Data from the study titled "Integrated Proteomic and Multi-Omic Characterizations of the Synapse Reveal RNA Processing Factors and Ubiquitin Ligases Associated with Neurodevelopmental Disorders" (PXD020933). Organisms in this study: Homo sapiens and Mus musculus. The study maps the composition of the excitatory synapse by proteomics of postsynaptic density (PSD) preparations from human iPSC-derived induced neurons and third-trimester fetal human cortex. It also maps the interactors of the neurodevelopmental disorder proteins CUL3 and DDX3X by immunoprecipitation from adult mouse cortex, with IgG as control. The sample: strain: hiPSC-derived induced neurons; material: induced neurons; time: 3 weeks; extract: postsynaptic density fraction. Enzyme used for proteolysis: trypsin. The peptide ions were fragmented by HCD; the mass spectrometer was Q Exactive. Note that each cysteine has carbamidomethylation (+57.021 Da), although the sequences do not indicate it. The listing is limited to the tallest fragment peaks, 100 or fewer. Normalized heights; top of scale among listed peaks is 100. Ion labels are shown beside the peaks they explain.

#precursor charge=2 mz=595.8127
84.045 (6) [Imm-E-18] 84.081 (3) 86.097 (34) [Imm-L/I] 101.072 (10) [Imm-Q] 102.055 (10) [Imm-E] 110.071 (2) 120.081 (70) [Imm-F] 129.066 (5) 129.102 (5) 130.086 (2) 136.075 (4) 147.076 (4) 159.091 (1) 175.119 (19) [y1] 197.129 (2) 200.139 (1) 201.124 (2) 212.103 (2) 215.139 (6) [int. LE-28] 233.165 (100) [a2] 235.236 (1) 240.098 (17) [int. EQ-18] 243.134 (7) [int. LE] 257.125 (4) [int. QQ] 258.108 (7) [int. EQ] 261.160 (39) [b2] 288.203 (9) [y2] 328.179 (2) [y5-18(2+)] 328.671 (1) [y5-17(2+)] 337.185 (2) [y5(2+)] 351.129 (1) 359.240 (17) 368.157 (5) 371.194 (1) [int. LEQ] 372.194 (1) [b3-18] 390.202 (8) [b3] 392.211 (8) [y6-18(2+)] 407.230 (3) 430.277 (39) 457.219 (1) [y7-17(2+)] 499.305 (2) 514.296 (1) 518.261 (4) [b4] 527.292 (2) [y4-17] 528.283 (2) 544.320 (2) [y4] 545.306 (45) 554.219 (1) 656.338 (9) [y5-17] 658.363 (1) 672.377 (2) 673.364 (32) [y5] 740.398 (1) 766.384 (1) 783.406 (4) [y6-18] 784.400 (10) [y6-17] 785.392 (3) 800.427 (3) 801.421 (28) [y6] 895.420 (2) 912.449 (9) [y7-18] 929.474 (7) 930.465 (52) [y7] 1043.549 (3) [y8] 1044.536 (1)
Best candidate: FLEQEQQLR
Estimated confidence: more likely than not, 70%
Next best: -
Observed mass: 1189.611 Da